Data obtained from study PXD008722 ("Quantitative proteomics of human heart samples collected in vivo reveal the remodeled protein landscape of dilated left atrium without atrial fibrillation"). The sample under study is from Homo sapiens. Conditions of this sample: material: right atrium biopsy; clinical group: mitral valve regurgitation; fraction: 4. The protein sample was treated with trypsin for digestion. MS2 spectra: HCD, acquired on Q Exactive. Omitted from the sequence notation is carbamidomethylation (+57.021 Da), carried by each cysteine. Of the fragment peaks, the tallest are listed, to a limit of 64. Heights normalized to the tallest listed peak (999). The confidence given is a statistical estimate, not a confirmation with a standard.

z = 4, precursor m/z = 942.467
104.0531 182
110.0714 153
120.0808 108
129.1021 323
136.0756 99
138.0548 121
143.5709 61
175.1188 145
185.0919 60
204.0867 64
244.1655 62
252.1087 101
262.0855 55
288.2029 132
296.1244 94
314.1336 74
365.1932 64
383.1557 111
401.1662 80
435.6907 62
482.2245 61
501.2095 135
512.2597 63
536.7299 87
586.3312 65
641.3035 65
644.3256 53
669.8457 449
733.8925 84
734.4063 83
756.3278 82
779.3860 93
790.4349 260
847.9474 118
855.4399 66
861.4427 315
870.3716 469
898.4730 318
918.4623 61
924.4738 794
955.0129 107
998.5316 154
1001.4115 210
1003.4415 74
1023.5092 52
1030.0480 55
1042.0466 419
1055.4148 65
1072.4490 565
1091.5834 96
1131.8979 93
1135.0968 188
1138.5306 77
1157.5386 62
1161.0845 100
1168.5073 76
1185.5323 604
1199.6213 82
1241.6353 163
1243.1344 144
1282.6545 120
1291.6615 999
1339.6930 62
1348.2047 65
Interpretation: HNLFEDNMALPSESVSSLTDLKPPTGSNQASPARR, 99%
Share of listed intensity explained: 74% | Cleavages seen: 23 of 34 | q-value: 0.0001 | Taxon: Homo sapiens | Order not shown by the fragments: H1-N2, P24-R34
Labelled peaks: {"imm M": 104.05, "imm H": 110.07, "imm F": 120.08, "y1": 175.12, "PS internal": 185.09, "b2": 252.11, "PSE-H2O internal": 296.12, "PSE internal": 314.13, "b3": 365.19, "PSES internal": 401.17, "b7++": 435.69, "b8++": 501.21, "b4": 512.26, "b9++": 536.73, "b5": 641.30, "y13++": 669.85, "y14++": 733.89, "b6": 756.33, "y15++": 790.43, "y16++": 847.95, "y25+++": 861.44, "b7": 870.37, "y17++": 898.47, "y18++": 955.01, "y19++": 998.53, "b8": 1001.41, "y20++": 1042.05, "b9-NH3": 1055.41, "b9": 1072.45, "y21++": 1091.58, "y22++": 1135.10, "a10": 1157.54, "b10-NH3": 1168.51, "b10": 1185.53, "y23++": 1199.62, "y12": 1241.64, "y24++": 1243.13, "y25-H2O++": 1282.65, "y25++": 1291.66, "y26-NH3++": 1339.69, "y26++": 1348.20}